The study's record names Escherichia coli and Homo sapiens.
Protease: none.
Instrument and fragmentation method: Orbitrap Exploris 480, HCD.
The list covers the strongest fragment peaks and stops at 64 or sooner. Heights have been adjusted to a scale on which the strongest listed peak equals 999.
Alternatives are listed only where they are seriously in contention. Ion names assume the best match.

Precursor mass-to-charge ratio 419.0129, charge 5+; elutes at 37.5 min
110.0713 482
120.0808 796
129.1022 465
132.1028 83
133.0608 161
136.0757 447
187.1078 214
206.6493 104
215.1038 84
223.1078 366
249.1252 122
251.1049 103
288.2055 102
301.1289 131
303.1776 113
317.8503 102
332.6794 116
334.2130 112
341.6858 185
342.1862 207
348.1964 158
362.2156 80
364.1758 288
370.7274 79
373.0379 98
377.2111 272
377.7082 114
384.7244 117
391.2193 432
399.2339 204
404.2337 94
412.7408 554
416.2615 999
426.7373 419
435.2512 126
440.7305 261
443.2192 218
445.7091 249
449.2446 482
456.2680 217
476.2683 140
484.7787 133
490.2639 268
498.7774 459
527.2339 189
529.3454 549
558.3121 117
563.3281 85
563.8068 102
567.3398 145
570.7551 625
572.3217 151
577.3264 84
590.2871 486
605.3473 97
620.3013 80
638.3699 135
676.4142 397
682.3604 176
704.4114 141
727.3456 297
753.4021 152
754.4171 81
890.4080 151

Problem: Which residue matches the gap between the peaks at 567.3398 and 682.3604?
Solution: A gap of 115.0206 fits aspartate (D), residue mass 115.0269.

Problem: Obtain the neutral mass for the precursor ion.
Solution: A neutral mass of 2090.028 Da follows from (m/z − 1.00728) × 5.

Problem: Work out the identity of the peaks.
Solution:
| m/z | ion |
|---|---|
| 110.0713 | imm H |
| 120.0808 | imm F |
| 136.0757 | imm Y |
| 187.1078 | internal VS |
| 215.1038 | internal DV |
| 223.1078 | internal SY-CO |
| 251.1049 | internal SY |
| 301.1289 | internal YH |
| 317.8503 | b9³⁺ |
| 332.6794 | b6-H2O²⁺ |
| 341.6858 | b6²⁺ |
| 342.1862 | b3 |
| 364.1758 | y5²⁺ |
| 391.2193 | b7²⁺ |
| 426.7373 | b8²⁺ |
| 443.2192 | y3 |
| 445.7091 | y6²⁺ |
| 476.2683 | b9²⁺ |
| 527.2339 | y7²⁺ |
| 567.3398 | b5 |
| 570.7551 | y8²⁺ |
| 590.2871 | y4 |
| 682.3604 | b6 |
| 727.3456 | y5 |
| 890.4080 | y6 |

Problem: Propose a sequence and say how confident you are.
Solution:
* ARNPKDVAVSYYHFHRM - 99%

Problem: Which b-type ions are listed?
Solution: b3, b5, b6, b7, b8 and b9.